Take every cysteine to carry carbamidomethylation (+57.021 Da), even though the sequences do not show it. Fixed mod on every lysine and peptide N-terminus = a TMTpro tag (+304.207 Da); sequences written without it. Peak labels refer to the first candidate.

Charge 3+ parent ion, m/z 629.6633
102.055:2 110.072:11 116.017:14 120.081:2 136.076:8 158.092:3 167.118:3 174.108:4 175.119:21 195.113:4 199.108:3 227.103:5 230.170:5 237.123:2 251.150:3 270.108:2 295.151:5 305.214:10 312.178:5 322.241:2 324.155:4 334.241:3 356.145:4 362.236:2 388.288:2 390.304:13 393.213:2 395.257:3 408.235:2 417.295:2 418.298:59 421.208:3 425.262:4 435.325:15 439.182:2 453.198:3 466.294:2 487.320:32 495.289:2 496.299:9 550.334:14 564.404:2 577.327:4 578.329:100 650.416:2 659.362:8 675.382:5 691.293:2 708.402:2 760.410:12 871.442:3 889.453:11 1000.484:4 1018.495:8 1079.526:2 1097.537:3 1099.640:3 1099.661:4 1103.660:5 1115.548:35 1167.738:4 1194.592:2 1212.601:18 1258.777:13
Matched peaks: 175.119 is y1, 312.178 is y2, 425.262 is y3, 496.299 is y4, 659.362 is y5, 760.410 is y6, 889.453 is y7, 1018.495 is y8, 1115.548 is y9, 1212.601 is y10, 418.298 is b1, 578.329 is b2, 675.382 is b3, 158.092 is y1-NH3, 295.151 is y2-NH3, 408.235 is y3-NH3, 871.442 is y7-H2O, 1000.484 is y8-H2O, 1097.537 is y9-H2O, 1194.592 is y10-H2O, 390.304 is a1, 550.334 is a2, 167.118 is internal PP-CO, 195.113 is internal PP, 199.108 is internal PE-CO, 227.103 is internal PE, 251.150 is internal LH, 324.155 is internal PPE, 356.145 is internal PEE, 421.208 is internal PPPE, 453.198 is internal PPEE, 691.293 is internal PEETYA, 102.055 is E immonium, 110.072 is H immonium, 136.076 is Y immonium, 305.214 is intact tag
Possible identities:
1. LCPPPEETYALHR	99%
Modifications: only the fixed ones; Elemental formula: C78[13C]7H132N20[15N]2O24S; Theoretical neutral mass: 1885.9681 Da; Mass error: -0.0 ppm; Intensity explained: 75%; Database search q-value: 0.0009; Protein: Atypical kinase COQ8B, mitochondrial (COQ8B, Q96D53); Protein positions: 478-490; Observed mass: 1885.968 Da

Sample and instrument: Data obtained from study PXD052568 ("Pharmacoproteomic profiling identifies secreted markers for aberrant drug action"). Source species: Homo sapiens. Recorded for this sample: strain: HepaRG. Protein digestion was performed with trypsin.